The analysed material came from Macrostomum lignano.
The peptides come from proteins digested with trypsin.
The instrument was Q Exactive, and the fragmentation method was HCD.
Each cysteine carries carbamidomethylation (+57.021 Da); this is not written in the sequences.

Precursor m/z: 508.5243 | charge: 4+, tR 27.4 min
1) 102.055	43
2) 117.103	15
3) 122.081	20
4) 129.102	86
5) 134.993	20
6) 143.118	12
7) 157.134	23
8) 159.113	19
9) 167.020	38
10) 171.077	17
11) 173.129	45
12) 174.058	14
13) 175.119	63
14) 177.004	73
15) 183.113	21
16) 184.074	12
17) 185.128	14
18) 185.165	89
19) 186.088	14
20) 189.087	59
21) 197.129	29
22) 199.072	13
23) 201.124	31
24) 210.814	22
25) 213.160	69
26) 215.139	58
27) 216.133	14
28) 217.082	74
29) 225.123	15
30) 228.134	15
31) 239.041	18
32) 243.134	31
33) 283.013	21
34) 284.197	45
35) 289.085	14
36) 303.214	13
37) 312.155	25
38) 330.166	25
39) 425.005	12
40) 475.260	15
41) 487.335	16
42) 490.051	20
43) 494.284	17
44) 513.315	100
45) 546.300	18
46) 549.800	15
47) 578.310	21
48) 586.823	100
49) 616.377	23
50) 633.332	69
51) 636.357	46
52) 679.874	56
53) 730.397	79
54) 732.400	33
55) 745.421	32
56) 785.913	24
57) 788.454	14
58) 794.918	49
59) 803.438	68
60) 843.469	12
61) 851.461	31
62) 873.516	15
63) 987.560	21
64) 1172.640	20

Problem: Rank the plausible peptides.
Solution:
1. LSELETSVGQNKEEAIKR 99%

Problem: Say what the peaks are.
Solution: 102.055 imm. E | 173.129 a2 | 175.119 y1 | 183.113 b2-H2O | 201.124 b2 | 303.214 y2 | 312.155 b3-H2O | 330.166 b3 | 487.335 y4 | 494.284 y8++ | 549.800 y9-NH3++ | 578.310 y10-NH3++ | 586.823 y10++ | 616.377 y5 | 636.357 y11++ | 679.874 y12++ | 730.397 y13++ | 745.421 y6 | 785.913 y14-H2O++ | 794.918 y14++ | 851.461 y15++ | 873.516 y7 | 987.560 y8 | 1172.640 y10
Likely co-fragmented peptide: VLAVSAASAAR, 2+, precursor 508.30. Ions: 213.160 b2 | 284.197 b3 | 475.260 y5 | 546.300 y6 | 633.332 y7 | 732.400 y8 | 803.438 y9